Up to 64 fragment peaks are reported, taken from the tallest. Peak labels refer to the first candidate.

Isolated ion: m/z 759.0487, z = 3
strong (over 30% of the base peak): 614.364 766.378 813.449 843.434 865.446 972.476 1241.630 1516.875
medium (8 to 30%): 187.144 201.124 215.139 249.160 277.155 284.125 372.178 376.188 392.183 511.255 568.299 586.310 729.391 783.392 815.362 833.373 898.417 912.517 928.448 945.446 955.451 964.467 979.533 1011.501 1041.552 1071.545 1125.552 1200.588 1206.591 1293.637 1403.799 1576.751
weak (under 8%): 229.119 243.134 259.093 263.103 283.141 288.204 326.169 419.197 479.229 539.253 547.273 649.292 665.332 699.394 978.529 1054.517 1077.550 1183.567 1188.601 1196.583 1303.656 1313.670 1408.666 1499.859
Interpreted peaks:
m/z 783.392: y7
m/z 898.417: y8
m/z 1011.501: y9
m/z 1125.552: y10
m/z 1196.583: y11
m/z 1293.637: y12
m/z 1408.666: y13
m/z 1576.751: y15
m/z 215.139: b2
m/z 586.310: b5
m/z 699.394: b6
m/z 326.169: b3-H2O
m/z 568.299: b5-H2O
m/z 187.144: a2
Rank 1: TIEEIIPADPANLDSSEFSVK
Confidence in the match: very high, 99%
Modifications: none
Formula: C100H159N23O37
Monoisotopic mass: 2274.1267 Da
Precursor error: -1.1 ppm
Bonds covered: 10 of 20
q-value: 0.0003
Taxon: Saccharomyces cerevisiae
Observed mass: 2274.124 Da
Stretches of unproven order: T1-I2, E3-I5, P7-A8, S15-K21

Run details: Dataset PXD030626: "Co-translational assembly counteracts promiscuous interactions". Species: Saccharomyces cerevisiae. Protease used: trypsin. The peptides were measured on Orbitrap Fusion Lumos. Processing: isotope clusters collapsed and converted to charge 1; other peaks left as measured.